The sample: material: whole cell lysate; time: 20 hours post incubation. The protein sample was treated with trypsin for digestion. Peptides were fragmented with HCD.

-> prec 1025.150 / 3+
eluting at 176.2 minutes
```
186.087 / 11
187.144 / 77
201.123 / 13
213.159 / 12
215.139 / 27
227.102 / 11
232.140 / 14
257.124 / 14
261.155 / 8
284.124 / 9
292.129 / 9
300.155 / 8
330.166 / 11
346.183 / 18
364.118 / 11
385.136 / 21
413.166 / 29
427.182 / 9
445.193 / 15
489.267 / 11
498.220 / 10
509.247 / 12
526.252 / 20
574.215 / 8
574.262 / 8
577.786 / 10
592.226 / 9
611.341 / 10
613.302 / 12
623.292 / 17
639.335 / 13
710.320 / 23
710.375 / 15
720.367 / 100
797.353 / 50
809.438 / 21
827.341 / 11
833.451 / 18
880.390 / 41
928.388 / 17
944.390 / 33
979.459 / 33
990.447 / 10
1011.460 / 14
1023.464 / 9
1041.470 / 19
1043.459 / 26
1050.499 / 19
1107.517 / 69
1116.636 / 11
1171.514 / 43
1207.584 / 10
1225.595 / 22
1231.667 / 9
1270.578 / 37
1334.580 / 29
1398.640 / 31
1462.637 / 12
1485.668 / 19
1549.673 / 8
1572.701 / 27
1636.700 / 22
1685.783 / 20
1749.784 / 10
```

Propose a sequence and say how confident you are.
TIDDAPEGELLAVLSSGAYGAVM[+15.9949]SSNYNGR
Estimated confidence: firm, 99%

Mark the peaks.
232.140: y2, 346.183: y3, 509.247: y4, 623.292: y5, 710.320: y6, 797.353: y7, 944.390: y8, 1043.459: y9, 1171.514: y11, 1334.580: y12, 1462.637: y14, 1549.673: y15, 1636.700: y16, 1749.784: y17, 215.139: b2, 330.166: b3, 445.193: b4, 928.388: b9, 1041.470: b10, 1225.595: b12, 880.390: y8-CH4SO, 979.459: y9-CH4SO, 1050.499: y10-CH4SO, 1107.517: y11-CH4SO, 1270.578: y12-CH4SO, 1398.640: y14-CH4SO, 1485.668: y15-CH4SO, 1572.701: y16-CH4SO, 1685.783: y17-CH4SO, 427.182: b4-H2O, 498.220: b5-H2O, 1023.464: b10-H2O, 1207.584: b12-H2O, 187.144: a2, 201.123: int(LS), 213.159: int(VL), 227.102: int(PE), 284.124: int(DAP), 292.129: int(GAY), 300.155: int(GEL), 413.166: int(DAPE), 526.252: int(PEGEL), 639.335: int(PEGELL)
Likely interfering peptide: DIDTM[+15.9949]ILDGLIIPGGYGAAK/2 at m/z 1025.03, with 592.226: b5, 720.367: y8, 833.451: y9, 990.447: b9, 1116.636: y12, 1231.667: y13